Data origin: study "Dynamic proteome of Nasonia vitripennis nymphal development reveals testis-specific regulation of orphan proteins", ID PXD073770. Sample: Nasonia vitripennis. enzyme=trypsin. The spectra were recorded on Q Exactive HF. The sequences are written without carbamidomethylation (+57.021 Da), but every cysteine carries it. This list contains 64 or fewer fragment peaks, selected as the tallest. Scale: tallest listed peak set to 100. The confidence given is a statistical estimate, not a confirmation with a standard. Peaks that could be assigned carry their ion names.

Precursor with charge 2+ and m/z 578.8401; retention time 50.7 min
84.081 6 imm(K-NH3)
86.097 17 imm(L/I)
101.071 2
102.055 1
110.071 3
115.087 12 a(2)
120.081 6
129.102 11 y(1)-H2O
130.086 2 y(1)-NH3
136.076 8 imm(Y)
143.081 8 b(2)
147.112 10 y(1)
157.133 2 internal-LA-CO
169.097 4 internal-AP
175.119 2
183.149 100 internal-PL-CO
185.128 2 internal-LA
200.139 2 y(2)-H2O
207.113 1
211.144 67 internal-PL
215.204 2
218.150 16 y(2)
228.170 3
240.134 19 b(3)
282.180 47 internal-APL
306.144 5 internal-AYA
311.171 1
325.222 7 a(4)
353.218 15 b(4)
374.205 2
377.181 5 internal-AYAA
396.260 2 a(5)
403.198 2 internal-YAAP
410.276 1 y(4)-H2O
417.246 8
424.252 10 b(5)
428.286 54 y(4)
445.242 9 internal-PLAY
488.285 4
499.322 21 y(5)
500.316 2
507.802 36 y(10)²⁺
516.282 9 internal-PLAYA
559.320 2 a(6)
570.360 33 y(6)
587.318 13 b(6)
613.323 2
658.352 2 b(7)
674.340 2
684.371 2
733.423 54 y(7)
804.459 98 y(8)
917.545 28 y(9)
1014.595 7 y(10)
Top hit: AAPLAYAAPIAK
Reliability: 99%
Alternatives: n/a
Formula: C55H89N13O14 | Calculated monoisotopic mass: 1155.6652 Da | Error: +0.4 ppm | Matched intensity: 95% | Bond coverage: 9 of 11 | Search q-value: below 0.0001 | Observed mass: 1155.666 Da